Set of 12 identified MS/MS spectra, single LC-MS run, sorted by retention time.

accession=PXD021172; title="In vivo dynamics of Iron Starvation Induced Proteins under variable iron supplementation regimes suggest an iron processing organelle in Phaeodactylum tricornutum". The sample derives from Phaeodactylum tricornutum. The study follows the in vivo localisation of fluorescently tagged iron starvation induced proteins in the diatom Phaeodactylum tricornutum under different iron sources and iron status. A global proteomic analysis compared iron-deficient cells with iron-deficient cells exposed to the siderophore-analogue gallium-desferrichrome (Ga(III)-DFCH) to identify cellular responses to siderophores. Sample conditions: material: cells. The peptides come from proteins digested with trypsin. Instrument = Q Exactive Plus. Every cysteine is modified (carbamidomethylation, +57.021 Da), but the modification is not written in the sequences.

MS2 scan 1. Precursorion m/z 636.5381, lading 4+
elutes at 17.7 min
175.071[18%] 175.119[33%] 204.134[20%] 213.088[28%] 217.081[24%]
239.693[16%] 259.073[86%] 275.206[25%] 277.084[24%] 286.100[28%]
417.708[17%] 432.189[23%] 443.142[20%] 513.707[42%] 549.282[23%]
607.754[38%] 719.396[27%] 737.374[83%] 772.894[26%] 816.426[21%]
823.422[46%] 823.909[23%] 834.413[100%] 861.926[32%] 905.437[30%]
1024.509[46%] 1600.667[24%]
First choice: SSEM[Oxidation]EGPSGSSAKEDTLDEDTVKK
Estimated confidence: strong
PTMs: oxidation on M4; Formula: C101H167N27O47S; Calculated mass: 2542.1228 Da; Protein match: J domain-containing protein (PTTT1_LOCUS17908, A0A8J9T1E7); Measured neutral mass: 2542.123 Da
Ion assignments:
- b2, 175.071
- y2, 275.206
- b3-H2O, 286.100
- y7 2+, 417.708
- y6, 719.396
- y13-H2O 2+, 737.374
- y7, 834.413
- y16 2+, 861.926
- y17 2+, 905.437

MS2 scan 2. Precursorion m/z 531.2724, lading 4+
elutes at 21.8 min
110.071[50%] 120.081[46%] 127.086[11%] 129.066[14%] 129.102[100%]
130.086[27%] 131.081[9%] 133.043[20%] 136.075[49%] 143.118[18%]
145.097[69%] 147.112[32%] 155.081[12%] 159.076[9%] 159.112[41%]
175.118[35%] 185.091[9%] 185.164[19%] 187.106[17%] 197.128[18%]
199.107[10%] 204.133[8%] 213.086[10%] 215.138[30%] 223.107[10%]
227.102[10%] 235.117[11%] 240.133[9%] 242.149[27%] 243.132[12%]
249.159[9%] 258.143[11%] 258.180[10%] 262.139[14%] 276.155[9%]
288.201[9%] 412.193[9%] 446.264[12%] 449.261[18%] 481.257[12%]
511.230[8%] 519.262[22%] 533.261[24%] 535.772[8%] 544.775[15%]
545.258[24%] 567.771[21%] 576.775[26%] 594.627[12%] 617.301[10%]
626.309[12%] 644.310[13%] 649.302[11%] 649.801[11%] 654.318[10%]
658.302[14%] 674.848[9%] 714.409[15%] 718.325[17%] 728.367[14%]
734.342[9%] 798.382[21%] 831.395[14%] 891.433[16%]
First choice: GAIVSVCSHLGRPKDGPEDK
Estimated confidence: strong
PTMs: only the fixed ones; Formula: C89H148N28O30S; Calculated mass: 2121.0637 Da; Protein match: Phosphoglycerate kinase (PGK1, Q9M7P7); Measured neutral mass: 2121.060 Da
Ion assignments:
- immonium H, 110.071
- b2, 129.066
- y1-H2O, 129.102
- y1-NH3, 130.086
- immonium C(cam), 133.043
- y1, 147.112
- b3, 242.149
- y2, 262.139
- y5, 545.258
- y16 3+, 594.627
- y12 2+, 674.848
- y14 2+, 798.382
- y16 2+, 891.433

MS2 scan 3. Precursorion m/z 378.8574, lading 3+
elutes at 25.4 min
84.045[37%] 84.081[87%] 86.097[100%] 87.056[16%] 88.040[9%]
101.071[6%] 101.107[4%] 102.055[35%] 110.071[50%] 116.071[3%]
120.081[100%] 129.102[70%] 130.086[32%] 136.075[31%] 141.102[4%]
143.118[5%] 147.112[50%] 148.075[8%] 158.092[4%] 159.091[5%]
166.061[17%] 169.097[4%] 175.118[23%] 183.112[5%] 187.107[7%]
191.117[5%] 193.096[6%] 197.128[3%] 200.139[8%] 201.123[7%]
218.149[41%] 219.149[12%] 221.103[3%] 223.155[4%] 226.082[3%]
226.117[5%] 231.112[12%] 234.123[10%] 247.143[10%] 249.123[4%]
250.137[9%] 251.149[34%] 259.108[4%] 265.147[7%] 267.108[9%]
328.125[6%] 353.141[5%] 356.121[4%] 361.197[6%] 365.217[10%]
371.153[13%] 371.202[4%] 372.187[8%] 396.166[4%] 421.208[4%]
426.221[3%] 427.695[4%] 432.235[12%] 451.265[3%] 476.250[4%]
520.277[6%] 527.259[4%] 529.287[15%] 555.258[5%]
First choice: IHEFNEFAK
Estimated confidence: very strong
PTMs: none; Formula: C53H75N13O15; Calculated mass: 1133.5506 Da; Protein match: Beta-adaptin appendage C-terminal subdomain domain-containing protein (AP4beta, B7G374); Measured neutral mass: 1133.550 Da
Ion assignments:
- immonium E-H2O, 84.045
- immonium K-NH3, 84.081
- immonium L/I, 86.097
- immonium N, 87.056
- immonium K, 101.107
- immonium E, 102.055
- immonium H, 110.071
- immonium F, 120.081
- y1-H2O, 129.102
- y1-NH3, 130.086
- y1, 147.112
- y3 2+, 183.112
- y2-H2O, 200.139
- y2-NH3, 201.123
- y2, 218.149
- a2, 223.155
- b2, 251.149
- HE internal, 267.108
- y3, 365.217
- y4-H2O, 476.250
- b4, 527.259

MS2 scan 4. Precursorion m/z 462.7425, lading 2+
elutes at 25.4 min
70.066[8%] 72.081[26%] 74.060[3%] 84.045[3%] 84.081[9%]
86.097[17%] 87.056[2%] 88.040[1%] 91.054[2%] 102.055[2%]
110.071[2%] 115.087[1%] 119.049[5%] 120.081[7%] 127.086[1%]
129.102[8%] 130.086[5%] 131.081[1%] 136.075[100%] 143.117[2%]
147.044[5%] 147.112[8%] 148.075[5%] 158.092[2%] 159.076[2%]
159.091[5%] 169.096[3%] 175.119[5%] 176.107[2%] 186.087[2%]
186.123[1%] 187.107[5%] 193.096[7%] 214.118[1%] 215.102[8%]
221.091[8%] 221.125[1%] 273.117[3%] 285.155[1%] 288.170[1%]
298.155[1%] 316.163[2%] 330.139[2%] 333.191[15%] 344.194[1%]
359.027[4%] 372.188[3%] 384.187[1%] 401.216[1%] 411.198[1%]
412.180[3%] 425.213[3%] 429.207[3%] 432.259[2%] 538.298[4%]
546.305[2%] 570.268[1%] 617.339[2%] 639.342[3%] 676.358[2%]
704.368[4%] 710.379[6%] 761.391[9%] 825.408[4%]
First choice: VDATISYR
Estimated confidence: very strong
PTMs: none; Formula: C40H65N11O14; Calculated mass: 923.4712 Da; Protein match: Calcineurin-like phosphoesterase domain-containing protein (PHATRDRAFT_48680, B7G833); Measured neutral mass: 923.470 Da
Ion assignments:
- immonium V, 72.081
- immonium T, 74.060
- immonium L/I, 86.097
- immonium D, 88.040
- immonium Y, 136.075
- y1-NH3, 158.092
- y1, 175.119
- a2, 187.107
- b2, 215.102
- y3, 425.213
- y4, 538.298
- y5, 639.342
- y6, 710.379
- y7, 825.408

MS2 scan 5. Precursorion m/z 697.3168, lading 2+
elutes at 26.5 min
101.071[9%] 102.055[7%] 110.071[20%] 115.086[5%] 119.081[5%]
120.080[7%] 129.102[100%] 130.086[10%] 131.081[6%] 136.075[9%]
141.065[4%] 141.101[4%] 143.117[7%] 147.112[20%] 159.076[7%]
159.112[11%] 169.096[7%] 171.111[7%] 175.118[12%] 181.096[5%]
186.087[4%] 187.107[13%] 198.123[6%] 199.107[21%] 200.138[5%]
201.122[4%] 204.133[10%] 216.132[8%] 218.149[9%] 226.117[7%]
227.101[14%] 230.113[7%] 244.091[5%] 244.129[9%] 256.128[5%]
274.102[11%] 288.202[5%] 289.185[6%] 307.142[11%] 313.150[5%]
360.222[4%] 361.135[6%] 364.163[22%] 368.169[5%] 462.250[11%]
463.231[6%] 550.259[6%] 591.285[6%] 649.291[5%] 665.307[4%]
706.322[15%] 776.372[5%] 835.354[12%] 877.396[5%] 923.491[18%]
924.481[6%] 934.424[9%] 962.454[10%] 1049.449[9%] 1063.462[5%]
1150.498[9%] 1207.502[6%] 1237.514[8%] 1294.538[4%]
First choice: M[Oxidation]FHWEGETAAAK
Estimated confidence: very strong
PTMs: oxidation on M1; Formula: C62H88N16O19S; Calculated mass: 1392.6132 Da; Protein match: FMN hydroxy acid dehydrogenase domain-containing protein (PTTT1_LOCUS47036, A0A8J9SF58); Measured neutral mass: 1392.619 Da
Ion assignments:
- immonium E, 102.055
- immonium H, 110.071
- immonium F, 120.080
- y1-H2O, 129.102
- y1-NH3, 130.086
- y1, 147.112
- y2-H2O, 200.138
- y2-NH3, 201.122
- y2, 218.149
- y3, 289.185
- y4, 360.222
- b3-CH4SO, 368.169
- y10 2+, 550.259
- prec-CH4SO 2+, 665.307
- y8, 776.372
- y9, 962.454

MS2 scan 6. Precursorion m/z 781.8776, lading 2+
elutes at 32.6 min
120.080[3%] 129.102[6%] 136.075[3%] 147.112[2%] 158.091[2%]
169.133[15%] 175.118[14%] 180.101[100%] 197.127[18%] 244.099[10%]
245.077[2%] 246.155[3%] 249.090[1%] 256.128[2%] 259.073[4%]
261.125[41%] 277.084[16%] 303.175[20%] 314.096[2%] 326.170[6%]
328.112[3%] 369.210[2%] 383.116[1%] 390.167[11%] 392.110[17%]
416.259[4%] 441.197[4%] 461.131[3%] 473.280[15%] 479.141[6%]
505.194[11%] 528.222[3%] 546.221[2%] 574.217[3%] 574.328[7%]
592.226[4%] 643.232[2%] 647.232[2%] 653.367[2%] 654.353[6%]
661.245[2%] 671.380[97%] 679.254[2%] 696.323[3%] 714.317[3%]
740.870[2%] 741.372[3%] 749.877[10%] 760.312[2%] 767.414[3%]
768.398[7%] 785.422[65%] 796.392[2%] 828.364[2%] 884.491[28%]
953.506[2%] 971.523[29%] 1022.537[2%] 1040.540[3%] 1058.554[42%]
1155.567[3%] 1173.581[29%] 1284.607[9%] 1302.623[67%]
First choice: LM[Oxidation]EDSSVNPTGLGAR
Estimated confidence: very strong
PTMs: oxidation on M2; Formula: C63H107N19O25S; Calculated mass: 1561.7406 Da; Protein match: Aminomethyltransferase (GDCT, B7S451); Measured neutral mass: 1561.741 Da
Ion assignments:
- y1-NH3, 158.091
- y1, 175.118
- b2-CH4SO, 197.127
- ED internal, 245.077
- y2, 246.155
- M[Oxidation]E-CO internal, 249.090
- PTG internal, 256.128
- M[Oxidation]E-H2O internal, 259.073
- b2, 261.125
- M[Oxidation]E internal, 277.084
- y3, 303.175
- b3-CH4SO, 326.170
- PTGL internal, 369.210
- b3, 390.167
- M[Oxidation]ED internal, 392.110
- y4, 416.259
- b4-CH4SO, 441.197
- y5, 473.280
- M[Oxidation]EDS internal, 479.141
- b4, 505.194
- b5-H2O, 574.217
- y6, 574.328
- b5, 592.226
- y7-H2O, 653.367
- y7-NH3, 654.353
- b6-H2O, 661.245
- y7, 671.380
- b6, 679.254
- prec-CH4SO 2+, 749.877
- b7-H2O, 760.312
- y8-H2O, 767.414
- y8-NH3, 768.398
- y8, 785.422
- b8-CH4SO, 828.364
- y9, 884.491
- y10-H2O, 953.506
- y10, 971.523
- y11-H2O, 1040.540
- y11, 1058.554
- y12-H2O, 1155.567
- y12, 1173.581
- y13-H2O, 1284.607
- y13, 1302.623

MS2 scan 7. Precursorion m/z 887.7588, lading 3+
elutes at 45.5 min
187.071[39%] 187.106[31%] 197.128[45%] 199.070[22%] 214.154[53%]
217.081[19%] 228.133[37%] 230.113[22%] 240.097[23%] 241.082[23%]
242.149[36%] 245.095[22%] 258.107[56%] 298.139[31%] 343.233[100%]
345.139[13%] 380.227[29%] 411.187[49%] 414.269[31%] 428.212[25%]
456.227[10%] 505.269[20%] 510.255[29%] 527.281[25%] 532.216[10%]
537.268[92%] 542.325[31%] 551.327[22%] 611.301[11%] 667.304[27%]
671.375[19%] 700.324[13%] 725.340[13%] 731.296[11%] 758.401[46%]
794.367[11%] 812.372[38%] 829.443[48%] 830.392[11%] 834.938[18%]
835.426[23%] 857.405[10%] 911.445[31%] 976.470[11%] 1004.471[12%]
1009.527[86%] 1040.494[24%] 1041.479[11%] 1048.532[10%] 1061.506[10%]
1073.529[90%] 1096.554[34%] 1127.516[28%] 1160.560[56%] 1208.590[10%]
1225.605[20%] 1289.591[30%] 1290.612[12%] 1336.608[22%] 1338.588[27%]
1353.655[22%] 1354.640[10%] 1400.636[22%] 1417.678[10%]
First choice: QIADVTDSVESVQESPM[Oxidation]ASEQAPVK
Estimated confidence: very strong
PTMs: oxidation on M17; Formula: C110H181N29O45S; Calculated mass: 2660.2487 Da; Protein match: CS domain-containing protein (PTTT1_LOCUS4428, A0A8J9SNE4); Measured neutral mass: 2660.255 Da
Ion assignments:
- AD internal, 187.071
- SV internal, 187.106
- PV internal, 197.128
- TD-H2O internal, 199.070
- a2, 214.154
- TD internal, 217.081
- VQ internal, 228.133
- QE-CO internal, 230.113
- QE-H2O internal, 240.097
- b2, 242.149
- PM[Oxidation] internal, 245.095
- QE internal, 258.107
- y3, 343.233
- QES internal, 345.139
- b4-NH3, 411.187
- y4, 414.269
- b4, 428.212
- y10-CH4SO 2+, 505.269
- b5-NH3, 510.255
- b5, 527.281
- y10 2+, 537.268
- y5, 542.325
- b6-NH3, 611.301
- y6, 671.375
- y13-H2O 2+, 700.324
- b7-H2O, 725.340
- y7, 758.401
- b8-H2O, 812.372
- y8, 829.443
- b8, 830.392
- b9-H2O, 911.445
- y9, 976.470
- y10-CH4SO, 1009.527
- b10-H2O, 1040.494
- b10-NH3, 1041.479
- y10, 1073.529
- y11-CH4SO, 1096.554
- b11-H2O, 1127.516
- y11, 1160.560
- y12-CH4SO, 1225.605
- y12, 1289.591
- y13-CH4SO, 1353.655
- b13-H2O, 1354.640
- y13-NH3, 1400.636
- y13, 1417.678

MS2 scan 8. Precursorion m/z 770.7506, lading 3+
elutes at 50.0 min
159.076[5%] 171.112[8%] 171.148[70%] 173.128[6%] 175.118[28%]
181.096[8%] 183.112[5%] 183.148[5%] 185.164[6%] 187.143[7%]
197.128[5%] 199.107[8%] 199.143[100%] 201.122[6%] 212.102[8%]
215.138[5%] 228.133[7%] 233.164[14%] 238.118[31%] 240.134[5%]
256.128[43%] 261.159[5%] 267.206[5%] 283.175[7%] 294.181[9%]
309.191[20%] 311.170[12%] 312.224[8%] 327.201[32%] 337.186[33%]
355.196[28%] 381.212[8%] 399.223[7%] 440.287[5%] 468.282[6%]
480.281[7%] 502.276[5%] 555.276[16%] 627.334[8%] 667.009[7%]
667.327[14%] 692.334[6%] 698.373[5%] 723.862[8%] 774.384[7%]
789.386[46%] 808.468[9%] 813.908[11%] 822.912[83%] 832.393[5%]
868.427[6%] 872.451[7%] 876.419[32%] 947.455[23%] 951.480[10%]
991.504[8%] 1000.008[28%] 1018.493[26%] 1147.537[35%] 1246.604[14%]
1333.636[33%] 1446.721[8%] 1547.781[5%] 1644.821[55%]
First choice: VVLPGTVPTLSVEAASPHGWHR
Estimated confidence: very strong
PTMs: none; Formula: C105H164N30O29; Calculated mass: 2309.2280 Da; Protein match: transketolase (PHATRDRAFT_29260, B7G5R3); Measured neutral mass: 2309.230 Da
Ion assignments:
- GT internal, 159.076
- PT-CO internal, 171.112
- a2, 171.148
- TV-CO internal, 173.128
- y1, 175.118
- PT-H2O internal, 181.096
- TV-H2O internal, 183.112
- TL-CO internal, 187.143
- VP internal, 197.128
- PT internal, 199.107
- b2, 199.143
- TV internal, 201.122
- TL internal, 215.138
- PGT-H2O internal, 238.118
- PGT internal, 256.128
- b3, 312.224
- PGTV internal, 355.196
- TVPT internal, 399.223
- y4, 555.276
- PTLSVE internal, 627.334
- y19 3+, 667.009
- y12 2+, 667.327
- y5, 692.334
- y13 2+, 723.862
- y14 2+, 774.384
- y6, 789.386
- y15-H2O 2+, 813.908
- y15 2+, 822.912
- y16 2+, 872.451
- y7, 876.419
- y8, 947.455
- y18 2+, 951.480
- y19 2+, 1000.008
- y9, 1018.493
- y10, 1147.537
- y11, 1246.604
- y12, 1333.636
- y13, 1446.721
- y15, 1644.821

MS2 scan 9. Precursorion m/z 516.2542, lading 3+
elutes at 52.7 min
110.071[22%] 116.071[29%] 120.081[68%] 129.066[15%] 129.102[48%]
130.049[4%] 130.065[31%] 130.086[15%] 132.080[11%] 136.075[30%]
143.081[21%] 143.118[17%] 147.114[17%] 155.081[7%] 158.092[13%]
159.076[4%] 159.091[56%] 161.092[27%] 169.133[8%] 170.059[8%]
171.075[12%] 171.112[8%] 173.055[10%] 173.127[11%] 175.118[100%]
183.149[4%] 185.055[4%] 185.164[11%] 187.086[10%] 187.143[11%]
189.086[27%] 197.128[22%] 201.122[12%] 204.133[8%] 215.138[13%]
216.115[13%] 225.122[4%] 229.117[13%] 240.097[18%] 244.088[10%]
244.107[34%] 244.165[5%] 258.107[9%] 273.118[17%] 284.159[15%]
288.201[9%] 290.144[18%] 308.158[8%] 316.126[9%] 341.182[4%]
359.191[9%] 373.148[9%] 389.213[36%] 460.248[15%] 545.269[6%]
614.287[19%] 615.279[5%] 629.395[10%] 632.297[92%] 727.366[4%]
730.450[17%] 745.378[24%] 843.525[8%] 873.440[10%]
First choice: STIGWEQIDGAVDR
Estimated confidence: very strong
PTMs: none; Formula: C66H103N19O24; Calculated mass: 1545.7423 Da; Protein match: AAA+ ATPase domain-containing protein (PHATRDRAFT_17504, B7FPI1); Measured neutral mass: 1545.741 Da
Ion assignments:
- GA internal, 129.066
- IG-CO internal, 143.118
- y1-NH3, 158.092
- immonium W, 159.091
- a2, 161.092
- b2-H2O, 171.075
- IG internal, 171.112
- DG internal, 173.055
- y1, 175.118
- TI-CO internal, 187.143
- b2, 189.086
- TI-H2O internal, 197.128
- ID-CO internal, 201.122
- TI internal, 215.138
- ID internal, 229.117
- EQ-H2O internal, 240.097
- GW internal, 244.107
- EQ internal, 258.107
- y2-NH3, 273.118
- b3-H2O, 284.159
- y2, 290.144
- WE internal, 316.126
- b4-H2O, 341.182
- b4, 359.191
- GWE internal, 373.148
- y3, 389.213
- y4, 460.248
- b5, 545.269
- y6-H2O, 614.287
- y6, 632.297
- y7-H2O, 727.366
- y7, 745.378
- y8, 873.440

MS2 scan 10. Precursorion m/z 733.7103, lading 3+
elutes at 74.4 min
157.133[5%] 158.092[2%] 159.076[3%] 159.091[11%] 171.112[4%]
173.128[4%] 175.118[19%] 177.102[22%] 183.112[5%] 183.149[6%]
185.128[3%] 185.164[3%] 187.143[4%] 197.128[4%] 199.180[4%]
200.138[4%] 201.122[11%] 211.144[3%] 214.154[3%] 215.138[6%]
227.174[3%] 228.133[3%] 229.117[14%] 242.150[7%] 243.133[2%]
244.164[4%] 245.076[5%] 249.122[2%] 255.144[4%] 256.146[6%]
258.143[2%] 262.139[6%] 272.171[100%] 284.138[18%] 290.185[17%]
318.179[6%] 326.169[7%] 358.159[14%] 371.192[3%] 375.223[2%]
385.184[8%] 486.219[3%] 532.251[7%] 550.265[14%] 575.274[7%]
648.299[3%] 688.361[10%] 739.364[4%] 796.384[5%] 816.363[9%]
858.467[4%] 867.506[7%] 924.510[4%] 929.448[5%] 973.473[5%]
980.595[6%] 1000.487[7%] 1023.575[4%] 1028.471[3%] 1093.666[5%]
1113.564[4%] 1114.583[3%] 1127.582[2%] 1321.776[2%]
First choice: LDEIQVWKDVDGILTSDPR
Estimated confidence: strong
PTMs: none; Formula: C97H155N25O33; Calculated mass: 2198.1219 Da; Protein match: Aspartate kinase (A0A172E6T9); Measured neutral mass: 2198.109 Da
Ion assignments:
- y1-NH3, 158.092
- immonium W, 159.091
- GI internal, 171.112
- y1, 175.118
- LT-CO internal, 187.143
- LT-H2O internal, 197.128
- IL-CO internal, 199.180
- QV-CO internal, 200.138
- a2, 201.122
- IQ-CO internal, 214.154
- LT internal, 215.138
- IL internal, 227.174
- QV internal, 228.133
- b2, 229.117
- IQ internal, 242.150
- EI internal, 243.133
- DE internal, 245.076
- y2-NH3, 255.144
- y2, 272.171
- b3, 358.159
- EIQ internal, 371.192
- DEIQ internal, 486.219
- y5, 575.274
- y6, 688.361
- y8, 858.467

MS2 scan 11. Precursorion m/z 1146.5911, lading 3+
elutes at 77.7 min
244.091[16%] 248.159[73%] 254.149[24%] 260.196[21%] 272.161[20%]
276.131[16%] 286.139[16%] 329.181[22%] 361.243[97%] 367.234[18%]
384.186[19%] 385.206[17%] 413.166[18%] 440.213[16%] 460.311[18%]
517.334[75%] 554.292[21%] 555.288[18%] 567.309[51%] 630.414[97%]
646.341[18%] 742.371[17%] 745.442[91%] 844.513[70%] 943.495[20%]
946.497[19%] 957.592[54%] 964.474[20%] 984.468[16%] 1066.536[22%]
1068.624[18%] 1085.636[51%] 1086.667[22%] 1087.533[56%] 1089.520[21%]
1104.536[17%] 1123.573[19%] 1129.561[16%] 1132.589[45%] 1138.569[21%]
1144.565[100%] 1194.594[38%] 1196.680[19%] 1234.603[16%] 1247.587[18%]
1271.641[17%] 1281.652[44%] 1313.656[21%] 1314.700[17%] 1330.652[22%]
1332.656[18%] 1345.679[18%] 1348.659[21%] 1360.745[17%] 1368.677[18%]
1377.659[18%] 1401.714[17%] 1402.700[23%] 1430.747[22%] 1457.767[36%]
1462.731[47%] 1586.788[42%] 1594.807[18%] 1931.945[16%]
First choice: SVSQLGIQYRPLDETGADM[Oxidation]FQQLVDLGVLTK
Estimated confidence: strong
PTMs: oxidation on M19; Formula: C151H245N39O50S; Calculated mass: 3436.7548 Da; Protein match: NAD-dependent epimerase/dehydratase domain-containing protein (PTTT1_LOCUS32753, A0A8J9S9Z5); Measured neutral mass: 3436.751 Da
Ion assignments:
- GAD internal, 244.091
- y2, 248.159
- FQ internal, 276.131
- DLG internal, 286.139
- SQL internal, 329.181
- y3, 361.243
- b4-H2O, 384.186
- VDLG internal, 385.206
- y4, 460.311
- y5, 517.334
- b6-H2O, 554.292
- y6, 630.414
- y7, 745.442
- y8, 844.513
- y9, 957.592
- y10-NH3, 1068.624
- y21-H2O 2+, 1144.565
- y11-NH3, 1196.680
- y24-NH3 2+, 1368.677
- b13, 1457.767

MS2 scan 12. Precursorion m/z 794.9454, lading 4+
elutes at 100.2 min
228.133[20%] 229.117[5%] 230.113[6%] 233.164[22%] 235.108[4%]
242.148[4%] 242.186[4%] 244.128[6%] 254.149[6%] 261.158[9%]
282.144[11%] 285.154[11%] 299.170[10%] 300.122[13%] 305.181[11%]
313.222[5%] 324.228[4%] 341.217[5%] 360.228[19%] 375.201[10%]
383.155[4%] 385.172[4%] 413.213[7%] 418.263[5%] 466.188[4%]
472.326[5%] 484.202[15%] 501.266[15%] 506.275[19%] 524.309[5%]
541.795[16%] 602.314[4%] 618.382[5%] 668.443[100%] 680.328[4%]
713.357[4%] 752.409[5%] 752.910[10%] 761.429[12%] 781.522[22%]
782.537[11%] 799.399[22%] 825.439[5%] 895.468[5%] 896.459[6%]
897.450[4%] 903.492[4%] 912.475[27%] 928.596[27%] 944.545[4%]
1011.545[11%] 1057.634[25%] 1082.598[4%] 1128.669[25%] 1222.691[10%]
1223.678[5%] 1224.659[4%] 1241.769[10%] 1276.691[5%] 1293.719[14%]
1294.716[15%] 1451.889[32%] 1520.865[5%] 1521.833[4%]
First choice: VGAISAANDLVAAAPSDTTPILAEFLPVIIAR
Estimated confidence: strong
PTMs: none; Formula: C144H238N36O44; Calculated mass: 3175.7493 Da; Protein match: Importin N-terminal domain-containing protein (PHATRDRAFT_29967, B7G8T5); Measured neutral mass: 3175.752 Da
Ion assignments:
- b3, 228.133
- DL internal, 229.117
- SAA internal, 230.113
- FL-CO internal, 233.164
- GAI internal, 242.148
- FL internal, 261.158
- a4, 313.222
- PIL internal, 324.228
- b4, 341.217
- y4, 472.326
- PILAE internal, 524.309
- y6, 668.443
- y7, 781.522
- b9, 799.399
- b10-NH3, 895.468
- b10, 912.475
- y8, 928.596
- b11, 1011.545
- y9, 1057.634
- b12, 1082.598
- y10, 1128.669
- b14, 1224.659
- y11, 1241.769
- y13, 1451.889